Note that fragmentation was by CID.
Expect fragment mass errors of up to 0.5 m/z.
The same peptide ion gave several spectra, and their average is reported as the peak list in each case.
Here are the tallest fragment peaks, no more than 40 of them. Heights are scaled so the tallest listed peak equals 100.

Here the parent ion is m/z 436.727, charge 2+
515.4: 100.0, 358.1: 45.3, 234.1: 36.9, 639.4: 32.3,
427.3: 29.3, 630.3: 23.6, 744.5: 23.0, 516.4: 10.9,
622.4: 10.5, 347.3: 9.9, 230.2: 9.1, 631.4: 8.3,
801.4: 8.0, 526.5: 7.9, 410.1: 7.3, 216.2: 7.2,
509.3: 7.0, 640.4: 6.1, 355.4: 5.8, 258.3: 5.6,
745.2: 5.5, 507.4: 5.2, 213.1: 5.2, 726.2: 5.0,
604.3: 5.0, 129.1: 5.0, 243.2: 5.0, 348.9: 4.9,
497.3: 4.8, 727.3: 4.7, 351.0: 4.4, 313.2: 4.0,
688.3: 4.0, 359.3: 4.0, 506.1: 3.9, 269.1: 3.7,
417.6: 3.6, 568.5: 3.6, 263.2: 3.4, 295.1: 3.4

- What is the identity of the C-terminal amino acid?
  Lysine (K).

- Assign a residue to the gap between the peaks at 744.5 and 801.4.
  Between the peaks lies a gap of 56.9, matching glycine (G), for which the residue mass is 57.0.

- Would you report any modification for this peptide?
  No, there is none to report.

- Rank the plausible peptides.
  AGNDPAISK (confident)

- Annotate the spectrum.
  y2-H2O 216.2, y2 234.1, b3 243.2, y5++ 258.3, y3 347.3, b4 358.1, b4 13C 359.3, y5-H2O 497.3, b6-NH3 509.3, y5 515.4, y5 13C 516.4, b7-NH3 622.4, y6 630.3, y6 13C 631.4, b7 639.4, b7 13C 640.4, y7 744.5, y8 801.4

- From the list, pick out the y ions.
  y2, y3, y5, y6, y7 and y8.

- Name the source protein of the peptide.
  40 kDa peptidyl-prolyl cis-trans isomerase (wis2, Q11004), residues 323 to 331.

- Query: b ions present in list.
  b3, b4 and b7.

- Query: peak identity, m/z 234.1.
  The peak at m/z 234.1 is the ion y2, which here means the last 2 residues (SK), charge 1+.